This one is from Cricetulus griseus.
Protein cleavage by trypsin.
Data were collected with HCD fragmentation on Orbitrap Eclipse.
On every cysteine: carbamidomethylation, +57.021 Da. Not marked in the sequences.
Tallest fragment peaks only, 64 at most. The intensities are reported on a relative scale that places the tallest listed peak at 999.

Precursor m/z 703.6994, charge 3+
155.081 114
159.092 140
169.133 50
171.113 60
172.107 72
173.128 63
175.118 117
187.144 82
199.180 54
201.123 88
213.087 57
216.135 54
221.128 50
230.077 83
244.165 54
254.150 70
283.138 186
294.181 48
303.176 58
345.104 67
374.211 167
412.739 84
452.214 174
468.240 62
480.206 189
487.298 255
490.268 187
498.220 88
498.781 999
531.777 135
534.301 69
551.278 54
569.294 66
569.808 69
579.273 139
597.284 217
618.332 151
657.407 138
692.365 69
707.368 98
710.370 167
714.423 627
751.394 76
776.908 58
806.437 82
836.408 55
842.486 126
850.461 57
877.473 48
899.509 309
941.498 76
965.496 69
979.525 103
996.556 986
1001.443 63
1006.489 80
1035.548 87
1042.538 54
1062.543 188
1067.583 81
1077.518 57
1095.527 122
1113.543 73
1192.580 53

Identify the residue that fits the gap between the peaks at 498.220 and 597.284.
gap=99.064; residue=valine (V); residue mass=99.068

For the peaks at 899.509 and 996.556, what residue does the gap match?
Observed difference: 97.047. Matching residue: proline (P). Residue mass: 97.053.

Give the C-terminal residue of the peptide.
Arginine, symbol R.

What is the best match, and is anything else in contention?
EDGPVVIGSTSAPGQGGILAQR 99%

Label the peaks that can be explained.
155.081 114 GP internal
159.092 140 unassigned
169.133 50 unassigned
171.113 60 IG internal
172.107 72 unassigned
173.128 63 unassigned
175.118 117 y1
187.144 82 unassigned
199.180 54 unassigned
201.123 88 unassigned
213.087 57 unassigned
216.135 54 unassigned
221.128 50 unassigned
230.077 83 unassigned
244.165 54 unassigned
254.150 70 GPV internal
283.138 186 PGQ internal
294.181 48 unassigned
303.176 58 y2
345.104 67 unassigned
374.211 167 y3
412.739 84 unassigned
452.214 174 unassigned
468.240 62 unassigned
480.206 189 b5-H2O
487.298 255 y4
490.268 187 y10-NH3++
498.220 88 b5
498.781 999 y10++
531.777 135 unassigned
534.301 69 y11++
551.278 54 unassigned
569.294 66 y12-NH3++
569.808 69 unassigned
579.273 139 b6-H2O
597.284 217 b6
618.332 151 unassigned
657.407 138 y6
692.365 69 b7-H2O
707.368 98 unassigned
710.370 167 b7
714.423 627 y7
751.394 76 unassigned
776.908 58 unassigned
806.437 82 y17++
836.408 55 b9-H2O
842.486 126 y8
850.461 57 unassigned
877.473 48 unassigned
899.509 309 y9
941.498 76 unassigned
965.496 69 unassigned
979.525 103 y10-NH3
996.556 986 y10
1001.443 63 unassigned
1006.489 80 unassigned
1035.548 87 unassigned
1042.538 54 unassigned
1062.543 188 unassigned
1067.583 81 y11
1077.518 57 unassigned
1095.527 122 b12-H2O
1113.543 73 b12
1192.580 53 b13-H2O